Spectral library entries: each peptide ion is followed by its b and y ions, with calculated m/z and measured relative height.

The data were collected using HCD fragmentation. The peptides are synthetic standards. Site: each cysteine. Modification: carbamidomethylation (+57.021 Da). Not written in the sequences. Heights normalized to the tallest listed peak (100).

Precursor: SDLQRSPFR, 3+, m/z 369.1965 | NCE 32
175.119 53 y1
203.066 14 b2
210.124 2 y3++
253.640 1 y4++
300.659 1 b5++
322.187 8 y2
331.690 11 y5++
395.720 36 y6++
419.240 24 y3
452.262 100 y7++
506.272 27 y4
509.775 42 y8++
600.310 4 b5
662.373 1 y5

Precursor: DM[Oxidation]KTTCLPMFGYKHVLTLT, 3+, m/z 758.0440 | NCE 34
120.066 56 y1
233.150 47 y2
263.070 45 b2
334.197 4 y3
342.208 100 y6++
377.149 25 b6++
391.165 15 b3
433.691 12 b7++
447.281 10 y4
482.217 14 b8++
492.212 16 b4
593.260 7 b5
683.409 12 y6
703.879 6 y12++
753.291 30 b6
863.891 11 b14++
866.375 39 b7
913.425 17 b15++
1031.588 12 y9

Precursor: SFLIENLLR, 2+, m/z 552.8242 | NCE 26
175.119 4 y1
235.108 74 b2
288.203 3 y2
348.192 45 b3
379.232 2 y6++
401.287 2 y3
435.774 6 y7++
461.276 3 b4
515.330 10 y4
644.373 61 y5
757.457 100 y6
870.541 44 y7